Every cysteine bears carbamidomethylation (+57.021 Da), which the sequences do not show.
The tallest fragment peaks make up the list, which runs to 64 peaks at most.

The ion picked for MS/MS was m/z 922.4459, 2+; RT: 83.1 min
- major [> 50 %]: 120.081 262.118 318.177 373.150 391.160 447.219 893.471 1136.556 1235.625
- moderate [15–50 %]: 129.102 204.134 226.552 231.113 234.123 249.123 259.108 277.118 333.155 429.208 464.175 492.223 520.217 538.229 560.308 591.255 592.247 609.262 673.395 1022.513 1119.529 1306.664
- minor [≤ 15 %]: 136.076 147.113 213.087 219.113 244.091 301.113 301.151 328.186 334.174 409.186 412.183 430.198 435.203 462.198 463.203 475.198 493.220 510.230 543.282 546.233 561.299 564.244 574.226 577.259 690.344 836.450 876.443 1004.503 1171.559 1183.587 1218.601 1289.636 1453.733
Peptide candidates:
1. EFNFAVNEGYLIENGK - confident
PTMs: none | Molecular formula: C84H122N20O27 | Monoisotopic mass: 1842.8788 Da | Matched intensity: 80% | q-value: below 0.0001 | Protein match: Zn-dependent protease-like protein (Ferpe_1909, H9UEL5) | Protein positions: 387-402 | Termini: one end was not made by the enzyme | Residues whose order the peaks leave open: E1-F2, Y10-L11
Interpreted peaks: y1 (147.11); y2 (204.13); y3 (318.18); y4 (447.22); y5 (560.31); y7 (836.45); y8 (893.47); y9 (1022.51); y10 (1136.56); y11 (1235.63); y12 (1306.66); y13 (1453.73); b2 (277.12); b3 (391.16); b4 (538.23); b5 (609.26); y1-H2O (129.10); y3-NH3 (301.15); y4-H2O (429.21); y5-NH3 (543.28); y8-NH3 (876.44); y9-H2O (1004.50); y10-NH3 (1119.53); y11-NH3 (1218.60); y12-NH3 (1289.64); b2-H2O (259.11); b3-H2O (373.15); b4-H2O (520.22); b5-H2O (591.26); a2 (249.12); a4 (510.23); int FA (219.11); int FN-CO (234.12); int NE (244.09); int FN (262.12); int NEG (301.11); int NFA (333.16); int GYL (334.17); int FNF (409.19); int NEGY (464.18); imm. F (120.08); imm. Y (136.08)

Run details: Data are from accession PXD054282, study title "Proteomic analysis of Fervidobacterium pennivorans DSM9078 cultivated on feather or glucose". Taxon: Fervidobacterium pennivorans DSM 9078. Sample details: strain: DSM 9078; genome: CP003260. Digestion enzyme: trypsin. Instrument used: Orbitrap Exploris 480.